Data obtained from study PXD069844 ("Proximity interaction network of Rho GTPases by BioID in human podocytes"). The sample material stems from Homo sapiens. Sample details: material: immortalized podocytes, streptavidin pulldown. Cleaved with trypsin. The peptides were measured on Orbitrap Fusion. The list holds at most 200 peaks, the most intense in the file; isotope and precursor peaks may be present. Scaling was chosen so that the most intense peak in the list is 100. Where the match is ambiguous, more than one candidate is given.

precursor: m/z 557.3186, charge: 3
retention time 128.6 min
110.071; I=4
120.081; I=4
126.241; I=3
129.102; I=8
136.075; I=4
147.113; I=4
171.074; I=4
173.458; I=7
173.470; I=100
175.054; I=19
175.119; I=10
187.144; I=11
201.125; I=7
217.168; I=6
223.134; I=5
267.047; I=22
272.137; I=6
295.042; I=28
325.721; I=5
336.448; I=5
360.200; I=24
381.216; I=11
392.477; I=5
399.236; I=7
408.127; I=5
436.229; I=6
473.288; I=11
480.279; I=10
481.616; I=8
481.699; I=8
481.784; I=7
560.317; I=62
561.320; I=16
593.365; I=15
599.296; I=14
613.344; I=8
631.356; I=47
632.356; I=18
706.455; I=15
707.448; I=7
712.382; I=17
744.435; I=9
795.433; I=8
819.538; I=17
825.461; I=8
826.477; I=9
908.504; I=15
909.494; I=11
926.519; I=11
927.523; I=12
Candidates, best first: {"GLQHYLLTLASIANR": "99%"}
Modifications: none
Molecular formula: C75H124N22O21
Monoisotopic mass: 1668.9311 Da
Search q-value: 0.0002
Source protein: A disintegrin and metalloproteinase with thrombospondin motifs 5 (ADAMTS5, Q9UNA0)
Taxon: Homo sapiens
Neutral mass: 1668.934 Da
Order not shown by the fragments: G1-H4, A13-N14
Annotation:
imm H	110.071
imm Y	136.075
y1	175.119
int SI	201.125
y2-NH3	272.137
y3	360.200
b4	436.229
y4	473.288
y5	560.317
y5 iso1	561.320
b5	599.296
y6-H2O	613.344
y6	631.356
y6 iso1	632.356
b6	712.382
y7	744.435
b7	825.461
b8-H2O	908.504
b8-NH3	909.494
b8	926.519
b8 iso1	927.523